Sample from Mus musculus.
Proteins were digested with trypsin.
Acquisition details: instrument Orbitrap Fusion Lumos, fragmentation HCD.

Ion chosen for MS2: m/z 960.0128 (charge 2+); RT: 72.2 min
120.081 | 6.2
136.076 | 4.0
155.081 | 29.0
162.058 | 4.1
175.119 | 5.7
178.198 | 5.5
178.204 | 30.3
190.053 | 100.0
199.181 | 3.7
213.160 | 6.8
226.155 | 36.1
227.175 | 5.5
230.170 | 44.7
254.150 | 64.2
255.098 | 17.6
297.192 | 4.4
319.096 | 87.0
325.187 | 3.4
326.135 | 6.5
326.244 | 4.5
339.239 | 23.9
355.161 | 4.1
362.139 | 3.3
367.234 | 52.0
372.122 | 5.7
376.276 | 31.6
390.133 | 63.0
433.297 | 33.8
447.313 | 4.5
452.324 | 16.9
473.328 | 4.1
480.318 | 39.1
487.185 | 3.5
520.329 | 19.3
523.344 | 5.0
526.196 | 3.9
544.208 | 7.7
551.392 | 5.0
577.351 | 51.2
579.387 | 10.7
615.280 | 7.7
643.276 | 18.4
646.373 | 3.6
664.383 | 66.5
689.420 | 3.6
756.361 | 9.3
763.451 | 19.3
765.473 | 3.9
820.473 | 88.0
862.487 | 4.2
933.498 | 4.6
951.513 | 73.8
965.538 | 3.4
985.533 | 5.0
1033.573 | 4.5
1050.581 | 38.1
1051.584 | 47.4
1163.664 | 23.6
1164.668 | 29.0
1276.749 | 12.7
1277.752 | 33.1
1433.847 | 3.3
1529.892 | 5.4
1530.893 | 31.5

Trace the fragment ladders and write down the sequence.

The precursor at m/z 960.0128 with charge 2+ has a neutral mass of 1918.011 Da.

The y-ion series, read from the C-terminus, with a start of 19.018 (water plus a proton):
y1 376.276: +357.258 = K(+229.16)
y2 433.297: +57.021 = G
y3 520.329: +87.032 = S
y4 577.351: +57.022 = G
y5 664.383: +87.032 = S
y6 763.451: +99.068 = V
y7 820.473: +57.022 = G
y8 951.513: +131.040 = M
y9 1050.581: +99.068 = V
y10 1163.664: +113.083 = L/I
y11 1276.749: +113.085 = L/I
y 1529.892: +253.143 = a mass that would fit P + R
Step from the last y ion to MH+: 389.13 = a gap (residues unknown)

b ions, from the N-terminus, starting at a proton (1.007):
b1 190.053: +189.046 = M(+15.99) with the terminal +42.01
b2 319.096: +129.043 = E
b3 390.133: +71.037 = A
b4 487.185: +97.052 = P
b5 544.208: +57.023 = G
b6 643.276: +99.068 = V
b7 756.361: +113.085 = L/I

The matched sequence, [+42.0106]-M[+15.9949]EAPGVLLVMGVSGSGK[+229.1629], has a theoretical mass of 1918.011 Da. The steps do not tell L from I, so the letters chosen there are not shown by the ladders.

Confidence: firm
Peak annotations:
- 155.081: int(PG)
- 162.058: a1
- 190.053: b1
- 199.181: int(LL-CO)
- 213.160: int(VL)
- 227.175: int(LL)
- 230.170: cleaved tag
- 254.150: int(PGV)
- 255.098: b2-CH4SO
- 319.096: b2
- 325.187: int(APGV)
- 326.135: b3-CH4SO
- 326.244: int(VLL)
- 355.161: int(EAPG)
- 362.139: a3
- 367.234: int(PGVL)
- 372.122: b3-H2O
- 376.276: y1
- 390.133: b3
- 433.297: y2
- 480.318: int(PGVLL)
- 487.185: b4
- 520.329: y3
- 526.196: b5-H2O
- 544.208: b5
- 577.351: y4
- 579.387: int(PGVLLV)
- 615.280: a6
- 643.276: b6
- 646.373: y5-H2O
- 664.383: y5
- 756.361: b7
- 763.451: y6
- 820.473: y7
- 933.498: y8-H2O
- 951.513: y8
- 1050.581: y9
- 1051.584: y9 M+1
- 1163.664: y10
- 1164.668: y10 M+1
- 1276.749: y11
- 1529.892: y14